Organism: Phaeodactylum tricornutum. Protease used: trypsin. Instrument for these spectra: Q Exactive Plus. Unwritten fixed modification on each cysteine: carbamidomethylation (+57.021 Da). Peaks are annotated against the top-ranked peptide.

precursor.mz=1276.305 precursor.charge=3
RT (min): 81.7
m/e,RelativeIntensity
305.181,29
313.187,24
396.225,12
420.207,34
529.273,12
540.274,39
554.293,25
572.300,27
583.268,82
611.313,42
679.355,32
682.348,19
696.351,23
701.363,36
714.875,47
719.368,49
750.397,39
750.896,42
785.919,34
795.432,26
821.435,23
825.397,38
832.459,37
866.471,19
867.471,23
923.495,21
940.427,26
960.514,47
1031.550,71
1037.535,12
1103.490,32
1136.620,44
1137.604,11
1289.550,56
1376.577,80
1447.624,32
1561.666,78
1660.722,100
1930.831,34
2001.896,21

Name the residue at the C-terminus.
Lysine, written K.

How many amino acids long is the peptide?
40 amino acid residues.

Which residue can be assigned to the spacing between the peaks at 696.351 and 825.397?
For a gap of 129.046, the match is glutamate (E), with residue mass 129.043.

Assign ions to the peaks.
y(15) at 1660.72, y(5) at 583.27, y(12) at 1376.58, y(14) at 1561.67, b(11) at 1031.55, y(11) at 1289.55, b(8) at 719.37, b(10) at 960.51, y(7) at 825.40, b(9) at 832.46, b(8)-H2O at 701.36, y(4) at 420.21, y(18) at 1930.83, y(13) at 1447.62, y(9) at 1103.49, y(3) at 305.18, b(7) at 572.30, y(8) at 940.43, b(7)-H2O at 554.29, b(4) at 313.19, y(6) at 696.35, y(19) at 2001.90, b(5)-H2O at 396.23

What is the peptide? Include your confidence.
AGIATSAFLQAPTAGAAAALAAGNVVNASGEYDEIYDSAK
Reliability: 90%

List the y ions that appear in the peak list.
y3, y4, y5, y6, y7, y8, y9, y11, y12, y13, y14, y15, y18 and y19.

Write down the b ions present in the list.
b4, b7, b8, b9, b10 and b11.

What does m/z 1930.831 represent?
The identity of the m/z 1930.831 peak is y(18): the last 18 residues (GNVVNASGEYDEIYDSAK), charge 1+.

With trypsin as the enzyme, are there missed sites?
No site was missed.